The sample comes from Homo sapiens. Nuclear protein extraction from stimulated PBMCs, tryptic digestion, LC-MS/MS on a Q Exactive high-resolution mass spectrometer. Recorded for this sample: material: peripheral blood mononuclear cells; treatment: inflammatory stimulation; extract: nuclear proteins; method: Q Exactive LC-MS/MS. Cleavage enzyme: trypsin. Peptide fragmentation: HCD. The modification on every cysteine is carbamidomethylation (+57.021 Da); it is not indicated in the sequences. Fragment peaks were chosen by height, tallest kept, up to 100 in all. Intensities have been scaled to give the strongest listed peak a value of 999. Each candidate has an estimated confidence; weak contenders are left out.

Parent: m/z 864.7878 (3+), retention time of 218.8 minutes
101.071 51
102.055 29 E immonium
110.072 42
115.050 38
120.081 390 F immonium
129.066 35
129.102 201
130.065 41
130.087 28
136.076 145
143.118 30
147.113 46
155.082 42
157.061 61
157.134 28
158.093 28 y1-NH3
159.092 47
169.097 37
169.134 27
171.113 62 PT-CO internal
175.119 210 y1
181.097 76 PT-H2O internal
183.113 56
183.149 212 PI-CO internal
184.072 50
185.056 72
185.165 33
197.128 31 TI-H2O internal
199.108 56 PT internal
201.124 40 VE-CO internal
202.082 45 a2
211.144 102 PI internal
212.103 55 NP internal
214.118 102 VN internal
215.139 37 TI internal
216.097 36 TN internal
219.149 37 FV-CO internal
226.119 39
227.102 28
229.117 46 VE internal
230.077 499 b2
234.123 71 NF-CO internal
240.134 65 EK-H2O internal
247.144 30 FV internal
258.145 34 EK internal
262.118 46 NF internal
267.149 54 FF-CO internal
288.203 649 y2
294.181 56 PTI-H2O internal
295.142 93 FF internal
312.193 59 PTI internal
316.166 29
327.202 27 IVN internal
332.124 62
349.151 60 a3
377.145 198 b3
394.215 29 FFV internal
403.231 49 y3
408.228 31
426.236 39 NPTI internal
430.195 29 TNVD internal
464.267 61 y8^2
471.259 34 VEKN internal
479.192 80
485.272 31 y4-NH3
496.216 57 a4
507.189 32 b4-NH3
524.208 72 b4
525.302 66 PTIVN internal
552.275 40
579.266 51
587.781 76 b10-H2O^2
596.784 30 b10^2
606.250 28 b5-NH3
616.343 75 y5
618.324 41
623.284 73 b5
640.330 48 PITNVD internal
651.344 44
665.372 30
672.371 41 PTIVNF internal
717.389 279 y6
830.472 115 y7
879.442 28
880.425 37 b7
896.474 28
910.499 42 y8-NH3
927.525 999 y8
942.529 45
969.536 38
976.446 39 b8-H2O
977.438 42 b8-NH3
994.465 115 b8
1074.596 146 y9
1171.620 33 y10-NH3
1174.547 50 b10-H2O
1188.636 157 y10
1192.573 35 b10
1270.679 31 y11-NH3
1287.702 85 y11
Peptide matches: {"NN(deam)FFVEKNPTIVNFPITNVDLR": "leaning", "N(deam)NFFVEKNPTIVNFPITNVDLR": "doubtful"}
From protein: Ubiquitin carboxyl-terminal hydrolase 39 (USP39, Q53GS9); Taxon: Homo sapiens; Neutral mass: 2591.342 Da